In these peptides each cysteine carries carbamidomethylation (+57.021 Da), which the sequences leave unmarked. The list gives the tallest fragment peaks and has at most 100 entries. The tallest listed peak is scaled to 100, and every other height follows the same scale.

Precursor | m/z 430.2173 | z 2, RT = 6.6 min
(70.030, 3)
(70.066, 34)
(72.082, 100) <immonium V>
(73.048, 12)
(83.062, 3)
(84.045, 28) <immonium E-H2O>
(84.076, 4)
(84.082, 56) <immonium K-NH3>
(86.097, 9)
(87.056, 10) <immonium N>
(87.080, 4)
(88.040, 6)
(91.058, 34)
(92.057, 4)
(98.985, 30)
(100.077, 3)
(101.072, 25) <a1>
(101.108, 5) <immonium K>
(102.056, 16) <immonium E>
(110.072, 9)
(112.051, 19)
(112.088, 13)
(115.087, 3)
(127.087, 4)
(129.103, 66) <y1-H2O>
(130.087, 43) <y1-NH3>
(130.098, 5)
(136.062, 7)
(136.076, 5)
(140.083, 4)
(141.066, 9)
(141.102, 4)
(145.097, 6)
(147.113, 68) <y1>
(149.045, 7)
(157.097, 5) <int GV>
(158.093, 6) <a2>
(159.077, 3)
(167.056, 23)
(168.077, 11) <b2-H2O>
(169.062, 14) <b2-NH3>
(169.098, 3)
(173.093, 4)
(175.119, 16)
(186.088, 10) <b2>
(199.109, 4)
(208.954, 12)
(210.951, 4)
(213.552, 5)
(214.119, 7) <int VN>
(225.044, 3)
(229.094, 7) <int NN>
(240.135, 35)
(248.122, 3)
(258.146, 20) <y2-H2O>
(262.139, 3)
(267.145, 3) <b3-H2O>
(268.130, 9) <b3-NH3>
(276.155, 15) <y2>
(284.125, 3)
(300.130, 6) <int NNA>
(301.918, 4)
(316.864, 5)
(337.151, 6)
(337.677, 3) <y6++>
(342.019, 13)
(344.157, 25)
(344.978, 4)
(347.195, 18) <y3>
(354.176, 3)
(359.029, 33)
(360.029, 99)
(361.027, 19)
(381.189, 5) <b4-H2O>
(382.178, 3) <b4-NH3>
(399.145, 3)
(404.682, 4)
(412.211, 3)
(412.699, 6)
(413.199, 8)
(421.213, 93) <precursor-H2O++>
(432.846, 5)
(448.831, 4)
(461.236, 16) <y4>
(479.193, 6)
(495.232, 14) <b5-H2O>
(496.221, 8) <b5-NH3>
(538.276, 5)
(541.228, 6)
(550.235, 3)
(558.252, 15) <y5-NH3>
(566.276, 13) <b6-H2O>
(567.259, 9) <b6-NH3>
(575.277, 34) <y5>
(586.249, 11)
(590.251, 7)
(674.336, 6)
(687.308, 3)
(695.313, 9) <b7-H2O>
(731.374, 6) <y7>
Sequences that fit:
1. QGVNNAEK, probability 99%
Monoisotopic mass: 858.4195 Da
Precursor error: +0.6 ppm
Intensity explained: 54%
Cleavages seen: 7 of 7
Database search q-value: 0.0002
Organism: Homo sapiens
Observed mass: 858.420 Da

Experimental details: The sample comes from Homo sapiens. Recorded for this sample: time: 1 h; method: label-free. Proteolysis: trypsin. Fragmentation: HCD.